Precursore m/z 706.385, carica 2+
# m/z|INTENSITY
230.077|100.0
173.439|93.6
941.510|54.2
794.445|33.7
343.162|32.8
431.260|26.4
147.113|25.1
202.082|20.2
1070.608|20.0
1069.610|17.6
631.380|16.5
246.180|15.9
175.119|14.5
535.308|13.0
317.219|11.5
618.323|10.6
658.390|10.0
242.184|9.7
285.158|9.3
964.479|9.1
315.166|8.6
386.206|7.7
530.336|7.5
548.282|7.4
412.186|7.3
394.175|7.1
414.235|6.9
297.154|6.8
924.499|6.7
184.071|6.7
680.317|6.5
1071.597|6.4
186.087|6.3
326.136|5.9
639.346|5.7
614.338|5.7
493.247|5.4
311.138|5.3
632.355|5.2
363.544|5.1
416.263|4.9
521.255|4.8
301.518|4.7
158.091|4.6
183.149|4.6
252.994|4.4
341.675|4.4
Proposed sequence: NDIKFYTVNAVK
Reliability: almost certain, 99%
Modifications: none
Matched intensity: 70%
Cleavages seen: 10 of 11
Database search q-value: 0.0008
Species: Clostridioides difficile
Assignments: {"y1": 147.113, "int(NA-28)": 158.091, "int(NA)": 186.087, "a2": 202.082, "b2": 230.077, "y2": 246.180, "int(VNA)": 285.158, "int(FY)": 311.138, "a3": 315.166, "y3": 317.219, "b3-17": 326.136, "b3": 343.162, "int(TVNA)": 386.206, "int(FYT-18)": 394.175, "int(FYT)": 412.186, "y4-17": 414.235, "y4": 431.260, "y5": 530.336, "y9^2+": 535.308, "b9^2+": 548.282, "b5": 618.323, "y6": 631.380, "y7": 794.445, "y8-17": 924.499, "y8": 941.510, "b8-17": 964.479, "y9": 1069.610, "y9 iso1": 1070.608}

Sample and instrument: Sample: Clostridioides difficile 630. Experimental condition: strain: 630; material: cell lysate; extract: RNA-bait pull-down eluate (streptavidin beads). Protease for the digest: trypsin. MS instrument: Orbitrap Fusion | fragmentation: HCD.